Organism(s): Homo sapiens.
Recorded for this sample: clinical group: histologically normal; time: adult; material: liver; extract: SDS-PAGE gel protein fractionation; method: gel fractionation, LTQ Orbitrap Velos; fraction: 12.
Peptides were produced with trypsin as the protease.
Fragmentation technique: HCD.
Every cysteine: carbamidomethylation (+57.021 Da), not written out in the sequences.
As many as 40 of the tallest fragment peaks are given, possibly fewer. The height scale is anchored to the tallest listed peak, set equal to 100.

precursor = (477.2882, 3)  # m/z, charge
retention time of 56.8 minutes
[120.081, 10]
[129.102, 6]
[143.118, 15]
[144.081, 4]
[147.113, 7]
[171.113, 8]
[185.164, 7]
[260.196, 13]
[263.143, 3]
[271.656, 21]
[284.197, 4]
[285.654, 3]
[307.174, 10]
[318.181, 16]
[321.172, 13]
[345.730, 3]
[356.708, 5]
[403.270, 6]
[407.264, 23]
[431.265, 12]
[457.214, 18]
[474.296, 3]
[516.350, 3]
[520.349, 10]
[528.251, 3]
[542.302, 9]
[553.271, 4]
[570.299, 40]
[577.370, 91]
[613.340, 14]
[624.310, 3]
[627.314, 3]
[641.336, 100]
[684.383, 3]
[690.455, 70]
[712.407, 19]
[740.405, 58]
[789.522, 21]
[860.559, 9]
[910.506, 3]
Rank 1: QRDGIAVIGIFLK 99%
Molecular formula: C66H112N18O17
Monoisotopic mass: 1428.8453 Da
Error: -1.8 ppm
From protein: Carbonic anhydrase 3 (CA3, P07451)
Residues: 136-148
Protein's organism: Homo sapiens
Order not shown by the fragments: Q1-G4
Assigned peaks:
120.08	imm. F
129.10	y1-H2O
143.12	int GI-CO
147.11	y1
171.11	int GI
260.20	y2
284.20	int IAV
285.65	b5^2
318.18	int GIF
321.17	b6^2
345.73	y6^2
407.26	y3
431.27	int IGIF
457.21	b4
520.35	y4
542.30	a5
553.27	b5-NH3
570.30	b5
577.37	y5
613.34	a6
624.31	b6-NH3
641.34	b6
690.46	y6
712.41	a7
740.41	b7
789.52	y7
860.56	y8
910.51	b9